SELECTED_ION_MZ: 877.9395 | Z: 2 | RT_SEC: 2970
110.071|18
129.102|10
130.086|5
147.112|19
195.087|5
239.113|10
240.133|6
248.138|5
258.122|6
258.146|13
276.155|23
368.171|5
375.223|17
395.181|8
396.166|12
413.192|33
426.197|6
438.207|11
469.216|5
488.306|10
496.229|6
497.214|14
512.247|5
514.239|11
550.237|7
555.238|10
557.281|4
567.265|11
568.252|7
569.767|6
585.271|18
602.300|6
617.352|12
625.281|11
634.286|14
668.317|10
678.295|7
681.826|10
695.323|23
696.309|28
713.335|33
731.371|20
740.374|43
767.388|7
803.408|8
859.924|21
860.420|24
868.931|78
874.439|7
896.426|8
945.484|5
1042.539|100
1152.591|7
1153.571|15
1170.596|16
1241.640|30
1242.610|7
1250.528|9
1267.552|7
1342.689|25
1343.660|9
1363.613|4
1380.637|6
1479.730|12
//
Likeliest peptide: QFHTAQPAAADEIVEK
Assignment confidence: 0.99
PTMs: none | Chemical formula: C77H119N21O26 | Monoisotopic mass: 1753.8635 Da | Error: +0.5 ppm | Bonds covered: 13 of 15 | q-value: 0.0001 | Stretches of unproven order: Q1-H3
Peak identities: 1042.539 (y10) | 868.931 (prec-H2O(2+)) | 713.335 (b6) | 413.192 (b3) | 1241.640 (y12) | 696.309 (b6-NH3) | 1342.689 (y13) | 695.323 (b6-H2O) | 276.155 (y2) | 147.112 (y1) | 110.071 (immonium H) | 585.271 (b5) | 375.223 (y3) | 1170.596 (y11) | 1153.571 (y11-NH3) | 634.286 (b12(2+)) | 497.214 (b4-NH3) | 258.146 (y2-H2O) | 1479.730 (b14) | 396.166 (b3-NH3) | 617.352 (y5) | 567.265 (b5-H2O) | 514.239 (b4) | 625.281 (b12-H2O(2+)) | 438.207 (int HTAQ) | 129.102 (y1-H2O) | 488.306 (y4) | 239.113 (int HT) | 555.238 (int PAAADE) | 681.826 (b13-H2O(2+)) | 1250.528 (b12-NH3) | 395.181 (b3-H2O) | 803.408 (y7) | 1267.552 (b12) | 568.252 (b5-NH3) | 874.439 (y8) | 1152.591 (y11-H2O) | 258.122 (b2-H2O) | 426.197 (int PAAAD) | 569.767 (b11(2+)) | 240.133 (int PAA) | 496.229 (b4-H2O) | 1380.637 (b13) | 130.086 (y1-NH3) | 945.484 (y9) | 248.138 (a2) | 512.247 (b10(2+)) | 1363.613 (b13-NH3) | 557.281 (a5)

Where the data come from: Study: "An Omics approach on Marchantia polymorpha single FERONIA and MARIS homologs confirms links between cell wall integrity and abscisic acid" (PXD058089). The analysed material came from Marchantia polymorpha. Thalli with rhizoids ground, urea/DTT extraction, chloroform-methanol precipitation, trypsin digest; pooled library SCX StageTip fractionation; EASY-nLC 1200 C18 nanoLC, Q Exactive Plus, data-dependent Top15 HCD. Sample details: run type: fraction series; material: thallus with rhizoids; pooled conditions: Tak-1, Tak-2, Mpfer-1, Mpmri-1; extract: strong cation exchange fractionation; fraction: SCX fraction 7. Protease used: trypsin. For these measurements the instrument was Q Exactive Plus and fragmentation was done by HCD.